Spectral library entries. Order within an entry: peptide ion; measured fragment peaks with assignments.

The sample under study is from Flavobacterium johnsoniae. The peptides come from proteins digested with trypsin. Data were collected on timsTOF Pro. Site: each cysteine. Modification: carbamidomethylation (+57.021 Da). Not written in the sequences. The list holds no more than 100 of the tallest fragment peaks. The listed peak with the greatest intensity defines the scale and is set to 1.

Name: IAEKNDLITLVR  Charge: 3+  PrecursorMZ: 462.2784
213.151/0.02
219.148/0.01
226.120/0.02
239.156/0.03
242.157/0.02
257.162/0.02 y2-NH3
269.147/0.03
282.444/0.03
294.147/0.03
296.154/0.03
301.033/0.03
308.188/0.01
314.194/0.05
314.985/0.02
329.179/0.03 internal-AEK
338.154/0.02
342.515/0.03
343.160/0.06 internal-NDL
344.593/0.02
352.238/0.04
354.176/0.02
369.160/0.01
369.260/0.02 y3-H2O
387.274/0.04 y3
408.198/0.02
416.215/0.04
426.266/0.04
428.205/0.02
442.270/0.03 b4
443.256/0.07
450.204/0.02
459.287/0.03
469.202/0.02
471.268/0.11
487.221/0.02
488.320/1.00 y4
489.173/0.02
498.300/0.02
520.257/0.02
525.195/0.03
536.329/0.06 y9²⁺
537.268/0.04
539.281/0.02 b5-NH3
545.225/0.02
555.309/0.06
558.253/0.16
564.282/0.02
572.317/0.07
573.305/0.02
582.286/0.03
592.845/0.02
596.300/0.02
600.307/0.04
601.401/0.43 y5
608.308/0.02
610.317/0.02
611.166/0.02
615.170/0.02
624.378/0.02
627.869/0.02
629.310/0.03
640.293/0.02
643.346/0.10
649.346/0.02
652.341/0.02
654.310/0.06 b6-NH3
667.215/0.02
670.376/0.03
671.335/0.35 b6
713.383/0.02
714.474/0.04 y6
715.516/0.10
716.459/0.03
728.344/0.02
731.069/0.03
739.419/0.08
756.421/0.02 a7
762.385/0.02
767.387/0.04 b7-NH3
769.423/0.03
784.420/0.27 b7
786.427/0.03
807.478/0.05
812.483/0.03 y7-NH3
829.532/0.03
909.523/0.02
939.406/0.05
943.550/0.19 y8
944.445/0.02
944.569/0.02
998.534/0.02 b9
999.537/0.02 b9 isotope
1036.600/0.03
1053.630/0.03 y9-H2O
1054.592/0.07
1072.645/0.02
1129.522/0.05
1167.672/0.02
1183.679/0.06 y10-NH3
1468.953/0.08
Posterior probability: 99%